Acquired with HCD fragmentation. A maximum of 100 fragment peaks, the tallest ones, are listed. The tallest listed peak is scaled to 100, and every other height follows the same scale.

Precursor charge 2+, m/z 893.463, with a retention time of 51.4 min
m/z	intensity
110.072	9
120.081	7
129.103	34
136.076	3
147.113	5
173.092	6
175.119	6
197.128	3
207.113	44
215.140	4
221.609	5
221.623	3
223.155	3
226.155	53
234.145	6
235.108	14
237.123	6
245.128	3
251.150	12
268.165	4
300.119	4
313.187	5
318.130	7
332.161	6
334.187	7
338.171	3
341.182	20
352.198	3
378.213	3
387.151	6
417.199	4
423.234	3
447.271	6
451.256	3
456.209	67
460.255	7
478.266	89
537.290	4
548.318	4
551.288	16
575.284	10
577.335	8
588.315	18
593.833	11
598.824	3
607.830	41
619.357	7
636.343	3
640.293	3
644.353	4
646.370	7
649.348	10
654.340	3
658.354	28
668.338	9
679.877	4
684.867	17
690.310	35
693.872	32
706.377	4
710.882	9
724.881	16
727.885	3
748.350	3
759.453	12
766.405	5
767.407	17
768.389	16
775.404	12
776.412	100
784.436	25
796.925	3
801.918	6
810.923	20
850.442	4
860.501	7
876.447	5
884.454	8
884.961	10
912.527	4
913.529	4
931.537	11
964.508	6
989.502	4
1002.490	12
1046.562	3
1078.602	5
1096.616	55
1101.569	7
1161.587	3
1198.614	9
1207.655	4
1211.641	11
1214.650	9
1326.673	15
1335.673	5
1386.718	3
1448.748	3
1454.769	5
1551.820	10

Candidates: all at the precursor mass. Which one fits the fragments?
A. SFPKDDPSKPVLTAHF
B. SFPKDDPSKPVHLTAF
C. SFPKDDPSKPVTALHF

Option: B; peptide: SFPKDDPSKPVHLTAF. Compare the matched b and y ions: 18 for A, 26 for B and 18 for C.

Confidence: 0.99
Interpreted peaks:
y2	237.123
y3	338.171
y4	451.256
y5	588.315
y7	784.436
y8	912.527
y10	1096.616
y11	1211.641
y12	1326.673
y13	1454.769
y13 2+	727.885
y14	1551.820
y14 2+	776.412
b2	235.108
b3	332.161
b4	460.255
b5	575.284
b6	690.310
b9	1002.490
b11	1198.614
b12	1335.673
b12 2+	668.338
b13	1448.748
b13 2+	724.881
b14 2+	775.404
b15 2+	810.923
y10-H2O	1078.602
y14-H2O 2+	767.407
b14-H2O 2+	766.405
b15-H2O 2+	801.918
a2	207.113
parent-H2O 2+	884.454
internal TA	173.092
internal PV	197.128
internal LT	215.140
internal HL-CO	223.155
internal PK	226.155
internal FP	245.128
internal HL	251.150
internal DPS	300.119
internal PSK	313.187
internal PVH	334.187
internal PKD	341.182
internal HLT	352.198
internal HLTA	423.234
internal PVHL	447.271
internal PKDD	456.209
internal PVHLT	548.318
internal PVHLTA	619.357
internal PKDDPS	640.293
internal PSKPVH	646.370
imm H	110.072
imm F	120.081
parent-H2O 2+ M+1	884.961
y8 M+1	913.529